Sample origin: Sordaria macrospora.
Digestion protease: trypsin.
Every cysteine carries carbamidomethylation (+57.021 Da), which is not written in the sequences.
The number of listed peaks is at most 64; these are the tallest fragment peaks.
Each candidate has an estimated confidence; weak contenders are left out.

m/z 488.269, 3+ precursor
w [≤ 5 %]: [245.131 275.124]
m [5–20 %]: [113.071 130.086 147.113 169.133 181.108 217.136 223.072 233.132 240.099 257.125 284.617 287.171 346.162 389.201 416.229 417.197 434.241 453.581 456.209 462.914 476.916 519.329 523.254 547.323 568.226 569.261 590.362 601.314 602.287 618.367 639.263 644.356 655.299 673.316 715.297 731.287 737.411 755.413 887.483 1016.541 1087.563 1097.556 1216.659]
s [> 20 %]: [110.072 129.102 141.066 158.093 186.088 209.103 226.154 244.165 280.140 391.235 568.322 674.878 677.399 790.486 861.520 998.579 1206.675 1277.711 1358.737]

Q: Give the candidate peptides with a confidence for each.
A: NAAAHHAISAKFPK
Confidence: 99%

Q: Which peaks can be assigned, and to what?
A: 110.072 = imm(H), 129.102 = y1-H2O, 130.086 = y1-NH3, 147.113 = y1, 158.093 = a2, 181.108 = int(AH-CO), 186.088 = b2, 209.103 = int(AH), 217.136 = int(FP-CO), 226.154 = y2-H2O, 240.099 = b3-NH3, 244.165 = y2, 245.131 = int(FP), 257.125 = b3, 275.124 = int(HH), 280.140 = int(AAH), 287.171 = y5-NH3++, 346.162 = int(AHH), 391.235 = y3, 417.197 = int(AAHH), 434.241 = int(SAKF), 519.329 = y4, 568.322 = y10++, 590.362 = y5, 601.314 = b12-H2O++, 673.316 = b7, 674.878 = y13++, 677.399 = y6, 790.486 = y7, 861.520 = y8, 998.579 = y9, 1206.675 = y11, 1277.711 = y12

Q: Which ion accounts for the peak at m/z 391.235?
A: The peak at m/z 391.235 is y3: the last 3 residues (FPK), charge 1+.